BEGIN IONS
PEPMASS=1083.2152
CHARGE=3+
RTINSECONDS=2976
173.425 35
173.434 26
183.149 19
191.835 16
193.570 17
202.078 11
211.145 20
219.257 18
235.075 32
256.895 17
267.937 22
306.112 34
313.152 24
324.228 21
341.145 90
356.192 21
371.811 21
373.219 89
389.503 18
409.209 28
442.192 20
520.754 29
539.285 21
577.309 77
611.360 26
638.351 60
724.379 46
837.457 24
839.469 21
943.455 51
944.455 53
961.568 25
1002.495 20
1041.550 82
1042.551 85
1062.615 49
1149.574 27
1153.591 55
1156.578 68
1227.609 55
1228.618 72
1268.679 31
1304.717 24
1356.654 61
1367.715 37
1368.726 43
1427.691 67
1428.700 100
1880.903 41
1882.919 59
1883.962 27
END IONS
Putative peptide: M(+15.99)SAPPKTDVPIITPNELAEADGFLFGFPTR
Probability correct: 99%
Molecular formula: C148H227N35O45S | Bond coverage: 15 of 29 | Protein: NAD(P)H dehydrogenase (quinone) (BVRB_8g201590, A0A0J8B5T5) | Observed mass: 3246.624 Da | Order not shown by the fragments: M1-S2, P4-V9, I12-T13, P14-L17, G22-F23, G26-F27, P28-R30
Ions assigned:
  183.149 int(PI-CO)
  211.145 int(PI)
  235.075 b2
  306.112 b3
  313.152 int(TPN)
  324.228 int(PII)
  341.145 int(PNE)
  356.192 y3-NH3
  373.219 y3
  442.192 int(TPNE)
  520.754 b10²⁺
  539.285 int(PPKTD)
  577.309 y5
  638.351 int(PPKTDV)
  724.379 y6
  837.457 y7
  943.455 b9
  944.455 b9 iso1
  1002.495 b19-NH3²⁺
  1041.550 y9
  1042.551 y9 iso1
  1153.591 b11
  1156.578 y10
  1227.609 y11
  1228.618 y11 iso1
  1356.654 y12
  1367.715 b13
  1368.726 b13 iso1
  1427.691 y13
  1428.700 y13 iso1
  1880.903 y17

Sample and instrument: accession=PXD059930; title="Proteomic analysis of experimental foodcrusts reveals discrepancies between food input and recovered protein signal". The peptides result from digestion with trypsin. Instrument: Orbitrap Fusion (fragmentation by HCD).